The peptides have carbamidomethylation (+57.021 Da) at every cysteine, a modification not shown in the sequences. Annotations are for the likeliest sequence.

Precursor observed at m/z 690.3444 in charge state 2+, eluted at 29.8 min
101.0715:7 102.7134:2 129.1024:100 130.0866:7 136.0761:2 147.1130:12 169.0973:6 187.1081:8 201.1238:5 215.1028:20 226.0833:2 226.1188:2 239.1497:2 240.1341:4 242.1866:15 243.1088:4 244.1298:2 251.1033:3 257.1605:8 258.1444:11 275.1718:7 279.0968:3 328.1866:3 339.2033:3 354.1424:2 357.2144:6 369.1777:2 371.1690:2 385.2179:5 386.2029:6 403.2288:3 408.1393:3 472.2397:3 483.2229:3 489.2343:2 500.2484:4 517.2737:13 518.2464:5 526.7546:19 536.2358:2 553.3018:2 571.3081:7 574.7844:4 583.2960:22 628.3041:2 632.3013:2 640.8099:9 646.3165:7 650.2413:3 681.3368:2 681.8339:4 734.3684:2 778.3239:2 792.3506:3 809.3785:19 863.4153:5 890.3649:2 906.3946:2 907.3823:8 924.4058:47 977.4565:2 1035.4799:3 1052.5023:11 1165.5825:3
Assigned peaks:
| m/z | ion |
|---|---|
| 129.1024 | y1-18 |
| 924.4058 | y7 |
| 583.2960 | y9^2 |
| 215.1028 | b2 |
| 809.3785 | y6 |
| 526.7546 | y8^2 |
| 242.1866 | internal LK |
| 517.2737 | y4 |
| 147.1130 | y1 |
| 1052.5023 | y8 |
| 258.1444 | y2-17 |
| 640.8099 | y10^2 |
| 907.3823 | y7-17 |
| 257.1605 | y2-18 |
| 187.1081 | a2 |
| 101.0715 | immonium Q |
| 275.1718 | y2 |
| 646.3165 | y5 |
| 571.3081 | b5 |
| 130.0866 | y1-17 |
| 357.2144 | internal DLK |
| 386.2029 | y3-17 |
| 518.2464 | y8-17^2 |
| 863.4153 | b7 |
| 385.2179 | y3-18 |
| 243.1088 | internal NQ |
| 574.7844 | y9-17^2 |
| 681.8339 | prec-17^2 |
| 500.2484 | y4-17 |
| 1035.4799 | y8-17 |
| 328.1866 | b3 |
| 1165.5825 | y9 |
| 408.1393 | internal DYE |
| 251.1033 | internal DY-28 |
| 403.2288 | y3 |
| 792.3506 | y6-17 |
| 279.0968 | internal DY |
| 472.2397 | internal DLKD |
| 553.3018 | b5-18 |
| 632.3013 | y10-17^2 |
| 734.3684 | b6 |
| 906.3946 | y7-18 |
| 681.3368 | prec-18^2 |
| 489.2343 | b8^2 |
| 371.1690 | internal NQQ |
| 136.0761 | immonium Y |
| 244.1298 | internal KD |
| 977.4565 | b8 |
| 536.2358 | internal KDYE |
| 628.3041 | y5-18 |
Plausible peptides: {"VDLKDYENQQK": "99%"}
PTMs: none | Calculated monoisotopic mass: 1378.6729 Da | Error: +1.0 ppm | Intensity explained: 92% | Bond coverage: 10 of 10 | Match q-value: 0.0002 | Precursor neutral mass: 1378.674 Da | Order not shown by the fragments: none

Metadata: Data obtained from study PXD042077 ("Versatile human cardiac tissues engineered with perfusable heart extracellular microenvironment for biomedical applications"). Taxonomy: Sus scrofa domesticus. The sample: material: decellularized heart extracellular matrix hydrogel. Enzyme: trypsin. Recorded with HCD fragmentation (instrument: Q Exactive HF).